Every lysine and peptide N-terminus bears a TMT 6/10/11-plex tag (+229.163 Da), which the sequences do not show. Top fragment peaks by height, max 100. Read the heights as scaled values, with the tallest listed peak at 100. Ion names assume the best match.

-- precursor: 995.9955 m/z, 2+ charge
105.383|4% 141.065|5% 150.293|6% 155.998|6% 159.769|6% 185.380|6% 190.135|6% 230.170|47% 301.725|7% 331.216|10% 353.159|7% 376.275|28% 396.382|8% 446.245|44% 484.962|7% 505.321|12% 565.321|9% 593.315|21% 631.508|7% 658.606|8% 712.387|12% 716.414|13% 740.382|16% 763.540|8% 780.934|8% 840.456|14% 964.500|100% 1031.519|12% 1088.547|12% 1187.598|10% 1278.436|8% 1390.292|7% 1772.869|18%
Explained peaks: 376.275 -> y(1); 505.321 -> y(2); 331.216 -> b(1); 446.245 -> b(2); 593.315 -> b(3); 740.382 -> b(4); 716.414 -> y(5)-CH4SO; 1031.519 -> y(8)-CH4SO; 1088.547 -> y(9)-CH4SO; 565.321 -> a(3); 712.387 -> a(4); 230.170 -> whole tag
Hits:
  TDFFVGGEEGM(ox)AEK (90%)
Molecular formula: C82[13C]8H137N17[15N]2O29S
Mass error: +0.3 ppm
Intensity explained: 48%
Source protein: Nuclear migration protein nudC (NUDC, A0A8C0PXV1)
Protein positions: 40-53
Taxon: Canis lupus
Neutral mass: 1989.976 Da

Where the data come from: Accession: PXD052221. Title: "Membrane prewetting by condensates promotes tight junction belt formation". The analysed material came from Canis lupus familiaris. The sample: strain: MDCK-II. The digesting enzyme was trypsin. The measurements were made on Orbitrap Fusion Lumos.